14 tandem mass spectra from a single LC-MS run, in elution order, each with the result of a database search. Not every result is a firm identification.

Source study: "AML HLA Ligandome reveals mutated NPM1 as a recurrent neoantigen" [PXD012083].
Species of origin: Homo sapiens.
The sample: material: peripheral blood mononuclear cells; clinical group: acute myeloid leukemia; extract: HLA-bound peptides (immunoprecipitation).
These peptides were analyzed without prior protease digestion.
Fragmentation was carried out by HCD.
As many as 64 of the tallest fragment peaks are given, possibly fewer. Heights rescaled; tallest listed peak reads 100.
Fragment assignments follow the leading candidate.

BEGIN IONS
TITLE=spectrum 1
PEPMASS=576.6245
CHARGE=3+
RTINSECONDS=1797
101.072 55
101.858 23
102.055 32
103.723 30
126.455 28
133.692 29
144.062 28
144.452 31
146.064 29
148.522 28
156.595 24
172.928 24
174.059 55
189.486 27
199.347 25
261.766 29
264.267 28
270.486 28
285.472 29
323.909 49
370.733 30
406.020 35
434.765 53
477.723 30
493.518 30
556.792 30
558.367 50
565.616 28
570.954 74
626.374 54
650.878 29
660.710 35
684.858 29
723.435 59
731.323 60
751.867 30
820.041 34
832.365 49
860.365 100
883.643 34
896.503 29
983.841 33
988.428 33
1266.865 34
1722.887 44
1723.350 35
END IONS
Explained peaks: 370.73 is y6++, 434.77 is y7++, 174.06 is b1, 731.32 is b6, 860.37 is b7, 988.43 is b8, 626.37 is y5-NH3, 723.44 is y6-NH3, 146.06 is a1, 832.37 is a7, 570.95 is precursor-NH3+++, 101.07 is imm Q, 102.06 is imm E
ID: (ac)-MQRADSEQPSKRPR
Reliability: probable, 90%
Matched intensity: 40%
Cleavages seen: 4 of 13
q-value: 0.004
Protein match: Deoxynucleoside triphosphate triphosphohydrolase SAMHD1 (SAMHD1, Q9Y3Z3)

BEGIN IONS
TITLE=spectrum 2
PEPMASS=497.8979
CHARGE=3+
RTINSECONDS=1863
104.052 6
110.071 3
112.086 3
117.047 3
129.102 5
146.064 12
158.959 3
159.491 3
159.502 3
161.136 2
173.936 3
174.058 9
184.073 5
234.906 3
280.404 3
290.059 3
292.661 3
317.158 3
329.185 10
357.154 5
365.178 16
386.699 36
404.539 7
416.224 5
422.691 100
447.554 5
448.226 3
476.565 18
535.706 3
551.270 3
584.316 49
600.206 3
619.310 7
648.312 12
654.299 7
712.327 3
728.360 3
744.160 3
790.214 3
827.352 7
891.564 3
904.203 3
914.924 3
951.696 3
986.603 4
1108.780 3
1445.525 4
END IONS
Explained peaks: 551.27 is y5, 648.31 is y6, 174.06 is b1, 365.18 is b5++, 422.69 is b6++, 416.22 is y4-CH4SO, 584.32 is y6-CH4SO, 712.33 is b5-NH3, 827.35 is b6-NH3, 146.06 is a1, 476.57 is precursor-CH4SO+++, 104.05 is imm M, 112.09 is imm R-NH3
ID: (ac)-MQRRDDPAARM(ox)S
Reliability: probable, 90%
Matched intensity: 60%
Cleavages seen: 4 of 11
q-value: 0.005
Protein match: KH domain-containing, RNA-binding, signal transduction-associated protein 1 (KHDRBS1, Q07666)

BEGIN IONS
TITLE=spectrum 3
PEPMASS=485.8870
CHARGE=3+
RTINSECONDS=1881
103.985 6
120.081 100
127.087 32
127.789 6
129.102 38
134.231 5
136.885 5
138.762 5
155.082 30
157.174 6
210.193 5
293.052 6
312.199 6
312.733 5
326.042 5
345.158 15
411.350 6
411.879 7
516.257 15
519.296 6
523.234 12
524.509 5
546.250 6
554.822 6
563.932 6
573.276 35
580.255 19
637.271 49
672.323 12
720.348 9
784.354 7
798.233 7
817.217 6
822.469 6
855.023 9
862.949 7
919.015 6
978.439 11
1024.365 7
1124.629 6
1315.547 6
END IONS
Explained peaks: 523.23 is y4, 580.26 is y5, 637.27 is y6, 784.35 is y7, 155.08 is b2, 672.32 is b7, 516.26 is y5-CH4SO, 573.28 is y6-CH4SO, 720.35 is y7-CH4SO, 127.09 is a2, 120.08 is imm F
ID: GPMKSGNFGGSRNM(ox)
Reliability: probable, 90%
Matched intensity: 59%
Cleavages seen: 5 of 13
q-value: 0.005
Protein match: Heterogeneous nuclear ribonucleoproteins A2/B1 (HNRNPA2B1, P22626)

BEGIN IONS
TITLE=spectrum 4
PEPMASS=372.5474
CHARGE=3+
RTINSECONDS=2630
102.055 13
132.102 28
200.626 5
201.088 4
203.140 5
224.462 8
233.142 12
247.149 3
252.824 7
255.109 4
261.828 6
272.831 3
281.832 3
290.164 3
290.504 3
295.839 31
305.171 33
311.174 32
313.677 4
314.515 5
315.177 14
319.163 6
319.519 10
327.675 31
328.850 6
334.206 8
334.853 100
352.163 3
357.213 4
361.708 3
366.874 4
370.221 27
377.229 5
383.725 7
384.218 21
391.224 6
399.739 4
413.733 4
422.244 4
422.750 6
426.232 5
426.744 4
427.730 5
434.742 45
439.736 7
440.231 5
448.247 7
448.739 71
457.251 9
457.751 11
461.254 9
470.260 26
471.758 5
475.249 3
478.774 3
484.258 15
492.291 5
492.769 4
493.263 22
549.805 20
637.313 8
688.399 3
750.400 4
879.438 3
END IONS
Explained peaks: 132.10 is y1, 203.14 is y2, 688.40 is y6, 422.75 is y7++, 334.21 is y8+++, 457.25 is b7++, 492.77 is b8++, 492.29 is y8-NH3++, 255.11 is b2-NH3, 327.68 is b5-NH3++, 383.73 is b6-H2O++, 384.22 is b6-NH3++, 448.25 is b7-H2O++, 448.74 is b7-NH3++, 484.26 is b8-NH3++, 366.87 is precursor-NH3+++, 102.06 is imm E
ID: DRRSRIEAL
Reliability: probable, 95%
Matched intensity: 31%
Cleavages seen: 5 of 8
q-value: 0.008
Protein match: Protein fem-1 homolog B (FEM1B, Q9UK73)

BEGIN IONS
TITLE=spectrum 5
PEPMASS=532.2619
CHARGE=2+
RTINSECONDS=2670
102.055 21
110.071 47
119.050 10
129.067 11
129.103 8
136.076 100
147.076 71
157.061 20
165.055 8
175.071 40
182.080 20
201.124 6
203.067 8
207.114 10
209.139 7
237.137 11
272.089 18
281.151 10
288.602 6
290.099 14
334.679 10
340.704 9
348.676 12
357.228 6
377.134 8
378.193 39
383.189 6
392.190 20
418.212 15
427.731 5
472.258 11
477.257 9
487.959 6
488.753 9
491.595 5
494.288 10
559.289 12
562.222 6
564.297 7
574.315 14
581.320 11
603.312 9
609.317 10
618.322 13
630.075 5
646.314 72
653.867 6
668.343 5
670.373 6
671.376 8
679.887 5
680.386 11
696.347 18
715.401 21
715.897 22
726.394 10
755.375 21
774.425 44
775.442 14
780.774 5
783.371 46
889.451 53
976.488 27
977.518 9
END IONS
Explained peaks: 182.08 is y1, 281.15 is y2, 418.21 is y3, 574.32 is y4, 774.43 is y6, 889.45 is y7, 976.49 is y8, 488.75 is y8++, 175.07 is b2, 290.10 is b3, 377.13 is b4, 646.31 is b6, 783.37 is b7, 392.19 is b7++, 670.37 is y5-NH3, 157.06 is b2-H2O, 272.09 is b3-H2O, 383.19 is b7-H2O++, 147.08 is a2, 618.32 is a6, 201.12 is internal SL, 203.07 is internal SD, 209.14 is internal HV-CO, 237.14 is internal HV, 357.23 is internal SLR, 494.29 is internal SLRH, 110.07 is imm H, 136.08 is imm Y
ID: SSDSLRHVY
Reliability: confident, 99%
Matched intensity: 65%
Cleavages seen: 8 of 8
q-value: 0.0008
Protein match: Coagulation factor XIII A chain (F13A1, P00488)

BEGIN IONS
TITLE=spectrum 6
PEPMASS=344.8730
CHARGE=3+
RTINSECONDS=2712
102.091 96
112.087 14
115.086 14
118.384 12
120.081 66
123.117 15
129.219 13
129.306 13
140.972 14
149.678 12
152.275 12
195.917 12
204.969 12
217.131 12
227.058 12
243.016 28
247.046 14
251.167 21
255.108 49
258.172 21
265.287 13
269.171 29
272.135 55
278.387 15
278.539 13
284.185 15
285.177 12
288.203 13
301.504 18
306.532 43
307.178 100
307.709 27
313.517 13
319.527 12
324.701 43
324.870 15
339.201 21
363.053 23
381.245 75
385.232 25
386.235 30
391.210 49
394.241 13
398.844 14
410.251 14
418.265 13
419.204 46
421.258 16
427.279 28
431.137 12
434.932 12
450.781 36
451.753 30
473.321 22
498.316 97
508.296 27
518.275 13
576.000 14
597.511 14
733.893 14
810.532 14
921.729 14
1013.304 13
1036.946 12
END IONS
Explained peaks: 288.20 is y2, 258.17 is y4++, 307.71 is y5++, 381.25 is y6++, 306.53 is y7+++, 272.14 is b2, 419.20 is b3, 518.28 is b4, 427.28 is y3-NH3, 498.32 is y4-NH3, 450.78 is y7-NH3++, 255.11 is b2-NH3, 391.21 is a3, 339.20 is precursor-NH3+++, 112.09 is imm R-NH3, 120.08 is imm F
ID: DRFVARRL
Reliability: confident, 98%
Matched intensity: 40%
Cleavages seen: 5 of 7
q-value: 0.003
Protein match: 2'-5'-oligoadenylate synthase 3 (OAS3, Q9Y6K5)

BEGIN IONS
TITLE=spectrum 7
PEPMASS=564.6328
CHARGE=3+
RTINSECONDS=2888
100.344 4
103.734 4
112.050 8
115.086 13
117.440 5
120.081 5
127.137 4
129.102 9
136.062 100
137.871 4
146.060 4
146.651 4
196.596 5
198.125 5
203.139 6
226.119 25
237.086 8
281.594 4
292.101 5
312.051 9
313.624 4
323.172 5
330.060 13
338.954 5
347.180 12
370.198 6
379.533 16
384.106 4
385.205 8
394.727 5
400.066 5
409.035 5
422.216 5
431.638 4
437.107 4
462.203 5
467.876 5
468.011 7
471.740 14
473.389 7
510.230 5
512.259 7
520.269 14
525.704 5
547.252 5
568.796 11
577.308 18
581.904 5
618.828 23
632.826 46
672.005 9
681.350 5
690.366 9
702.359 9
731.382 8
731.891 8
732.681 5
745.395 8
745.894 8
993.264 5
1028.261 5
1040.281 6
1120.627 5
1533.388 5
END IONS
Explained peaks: 203.14 is y2, 471.74 is b8++, 520.27 is b9++, 568.80 is b10++, 632.83 is b11++, 681.35 is b12++
ID: (ac)-SGGRRKEEPPQPQLA
Reliability: likely, 80%
Competing matches: SGGRRK(ac)EEPPQPQLA, unlikely, 10%
Positional isomers that this scan does not fully resolve.
Protein match: GEL complex subunit OPTI (RAB5IF, Q9BUV8)

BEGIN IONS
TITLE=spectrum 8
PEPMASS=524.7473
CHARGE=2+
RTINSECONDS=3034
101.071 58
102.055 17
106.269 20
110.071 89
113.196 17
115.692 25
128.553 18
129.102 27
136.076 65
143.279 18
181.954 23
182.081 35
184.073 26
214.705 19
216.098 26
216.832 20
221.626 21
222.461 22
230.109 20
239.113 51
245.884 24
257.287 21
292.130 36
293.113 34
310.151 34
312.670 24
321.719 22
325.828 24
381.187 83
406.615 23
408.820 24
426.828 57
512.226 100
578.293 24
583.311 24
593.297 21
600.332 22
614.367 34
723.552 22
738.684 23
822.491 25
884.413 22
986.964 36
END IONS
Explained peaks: 182.08 is y1, 239.11 is b2, 310.15 is b3, 381.19 is b4, 512.23 is b5, 292.13 is y2-H2O, 293.11 is y2-NH3, 101.07 is imm Q, 110.07 is imm H, 136.08 is imm Y
ID: HTAAMVQQY
Reliability: confident, 99%
Matched intensity: 43%
Cleavages seen: 5 of 8
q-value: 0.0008
Protein match: Nuclear receptor coactivator 7 (NCOA7, Q8NI08)

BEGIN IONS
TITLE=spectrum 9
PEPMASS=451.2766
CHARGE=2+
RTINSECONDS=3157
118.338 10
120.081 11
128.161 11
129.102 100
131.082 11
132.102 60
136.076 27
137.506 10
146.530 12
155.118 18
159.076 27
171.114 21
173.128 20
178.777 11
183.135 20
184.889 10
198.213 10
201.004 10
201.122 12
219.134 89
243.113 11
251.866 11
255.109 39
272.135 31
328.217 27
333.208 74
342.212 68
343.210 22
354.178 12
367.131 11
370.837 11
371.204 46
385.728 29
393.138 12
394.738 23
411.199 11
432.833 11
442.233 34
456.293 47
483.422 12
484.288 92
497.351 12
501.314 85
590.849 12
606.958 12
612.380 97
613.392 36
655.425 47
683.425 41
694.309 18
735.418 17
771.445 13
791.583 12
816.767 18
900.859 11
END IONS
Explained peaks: 132.10 is y1, 219.13 is y2, 272.14 is b2, 371.20 is b3, 484.29 is b4, 612.38 is b5, 683.43 is b6, 342.21 is b6++, 385.73 is b7++, 201.12 is y2-H2O, 613.39 is y6-NH3, 255.11 is b2-NH3, 354.18 is b3-NH3, 333.21 is b6-H2O++, 343.21 is a3, 456.29 is a4, 655.43 is a6, 131.08 is internal AS-CO, 159.08 is internal AS
ID: DRVIKASL
Reliability: confident, 98%
Matched intensity: 56%
Cleavages seen: 6 of 7
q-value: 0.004
Protein match: Intraflagellar transport protein 80 homolog (IFT80, Q9P2H3)

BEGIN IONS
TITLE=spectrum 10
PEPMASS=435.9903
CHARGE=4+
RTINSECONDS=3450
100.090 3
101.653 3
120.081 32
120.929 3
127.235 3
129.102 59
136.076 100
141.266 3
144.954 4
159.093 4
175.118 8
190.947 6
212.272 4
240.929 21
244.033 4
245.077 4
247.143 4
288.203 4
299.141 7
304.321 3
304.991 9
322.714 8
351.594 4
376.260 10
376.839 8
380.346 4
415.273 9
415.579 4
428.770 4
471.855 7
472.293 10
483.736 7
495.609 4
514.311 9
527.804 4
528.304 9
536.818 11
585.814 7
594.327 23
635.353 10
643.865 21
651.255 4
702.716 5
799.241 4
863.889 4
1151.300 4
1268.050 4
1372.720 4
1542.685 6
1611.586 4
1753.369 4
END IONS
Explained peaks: 175.12 is y1, 288.20 is y2, 322.71 is y5++, 415.27 is y7++, 472.29 is y8++, 536.82 is y9++, 594.33 is y10++, 643.87 is y11++, 514.31 is y4-NH3, 527.80 is y9-H2O++, 528.30 is y9-NH3++, 585.81 is y10-NH3++, 635.35 is y11-NH3++, 299.14 is a2, 245.08 is internal DE, 136.08 is imm Y
ID: YYKVDENGKISRLR
Reliability: confident, 99%
Matched intensity: 48%
Cleavages seen: 8 of 13
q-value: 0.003
Protein match: Ubiquitin-ribosomal protein eS31 fusion protein (RPS27A, P62979)

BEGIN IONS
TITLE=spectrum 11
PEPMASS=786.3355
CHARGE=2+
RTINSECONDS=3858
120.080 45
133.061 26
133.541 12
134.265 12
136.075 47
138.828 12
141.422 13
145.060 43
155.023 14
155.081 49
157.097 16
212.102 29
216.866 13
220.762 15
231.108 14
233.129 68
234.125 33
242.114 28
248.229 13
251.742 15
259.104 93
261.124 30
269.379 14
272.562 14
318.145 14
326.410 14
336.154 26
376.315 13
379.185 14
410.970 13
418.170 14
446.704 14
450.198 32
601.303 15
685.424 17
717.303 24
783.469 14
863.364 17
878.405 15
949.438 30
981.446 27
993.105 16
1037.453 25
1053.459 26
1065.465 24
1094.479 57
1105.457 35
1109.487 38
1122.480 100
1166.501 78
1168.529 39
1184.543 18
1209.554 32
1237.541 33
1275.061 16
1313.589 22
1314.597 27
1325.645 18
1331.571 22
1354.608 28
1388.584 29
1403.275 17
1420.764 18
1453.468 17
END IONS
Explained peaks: 133.06 is y2, 450.20 is y5, 1109.49 is y12, 1166.50 is y13, 1313.59 is y14, 145.06 is b2, 259.10 is b3, 1065.47 is b11, 1122.48 is b12, 1105.46 is b12-NH3, 231.11 is a3, 1094.48 is a12, 212.10 is internal GGP, 318.15 is internal GPY, 120.08 is imm F, 136.08 is imm Y, 1314.60 is y14 isotope
ID: SGNFGGSRNMGGPYGGG
Reliability: probable, 90%
Matched intensity: 42%
Cleavages seen: 7 of 16
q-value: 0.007
Protein match: Heterogeneous nuclear ribonucleoproteins A2/B1 (HNRNPA2B1, P22626)

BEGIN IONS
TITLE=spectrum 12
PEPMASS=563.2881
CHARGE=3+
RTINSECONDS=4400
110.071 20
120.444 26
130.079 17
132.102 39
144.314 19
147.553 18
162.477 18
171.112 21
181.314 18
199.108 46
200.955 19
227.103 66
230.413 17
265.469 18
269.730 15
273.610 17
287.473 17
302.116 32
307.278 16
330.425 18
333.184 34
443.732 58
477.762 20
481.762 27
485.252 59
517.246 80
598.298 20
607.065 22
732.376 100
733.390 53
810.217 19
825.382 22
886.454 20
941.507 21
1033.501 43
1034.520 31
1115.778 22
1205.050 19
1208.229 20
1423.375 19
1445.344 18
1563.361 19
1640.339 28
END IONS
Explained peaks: 132.10 is y1, 732.38 is b7, 886.45 is b9, 443.73 is b9++, 1033.50 is b10, 517.25 is b10++, 733.39 is y14-H2O++, 302.12 is internal PGM(ox)
ID: GFKRGADPGM(ox)PEPTVL
Reliability: probable, 90%
Matched intensity: 34%
Cleavages seen: 4 of 15
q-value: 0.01
Protein match: Mitochondrial import receptor subunit TOM7 homolog (TOMM7, Q9P0U1)

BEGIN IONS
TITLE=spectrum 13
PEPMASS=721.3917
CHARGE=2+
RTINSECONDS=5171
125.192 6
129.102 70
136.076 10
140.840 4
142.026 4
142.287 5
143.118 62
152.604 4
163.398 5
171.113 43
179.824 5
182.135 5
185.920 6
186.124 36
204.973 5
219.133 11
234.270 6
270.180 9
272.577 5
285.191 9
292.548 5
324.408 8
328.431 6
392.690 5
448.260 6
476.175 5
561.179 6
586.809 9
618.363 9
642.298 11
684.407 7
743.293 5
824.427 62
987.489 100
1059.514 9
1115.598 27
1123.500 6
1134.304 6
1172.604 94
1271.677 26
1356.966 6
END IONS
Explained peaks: 219.13 is y2, 824.43 is y8, 987.49 is y9, 1115.60 is y10, 1172.60 is y11, 586.81 is y11++, 1271.68 is y12, 171.11 is b2, 270.18 is b3, 618.36 is b6, 143.12 is a2, 186.12 is internal GK, 285.19 is internal VGK, 136.08 is imm Y
ID: GIVGKYGTRYGASL
Reliability: probable, 90%
Matched intensity: 70%
Cleavages seen: 6 of 13
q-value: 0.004
Protein match: Large ribosomal subunit protein eL43 (RPL37A, P61513)

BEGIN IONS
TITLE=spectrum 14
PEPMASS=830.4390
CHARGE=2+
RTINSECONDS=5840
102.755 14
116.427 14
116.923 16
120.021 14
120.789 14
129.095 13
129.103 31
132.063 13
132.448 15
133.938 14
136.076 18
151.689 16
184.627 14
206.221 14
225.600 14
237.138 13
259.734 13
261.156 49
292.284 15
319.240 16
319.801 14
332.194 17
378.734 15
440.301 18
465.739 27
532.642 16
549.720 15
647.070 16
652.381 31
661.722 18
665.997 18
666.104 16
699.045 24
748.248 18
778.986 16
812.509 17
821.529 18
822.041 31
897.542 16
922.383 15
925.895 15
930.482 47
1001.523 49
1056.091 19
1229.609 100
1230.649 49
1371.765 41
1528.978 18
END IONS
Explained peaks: 261.16 is y2, 332.19 is y3, 440.30 is b4, 652.38 is b6, 930.48 is b8, 465.74 is b8++, 1001.52 is b9, 1229.61 is b11, 129.10 is y1-H2O, 136.08 is imm Y
ID: VRLAPDYDALDVANK
Reliability: confident, 99%
Matched intensity: 37%
Cleavages seen: 7 of 14
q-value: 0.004
Protein match: Large ribosomal subunit protein uL23 (RPL23A, P62750)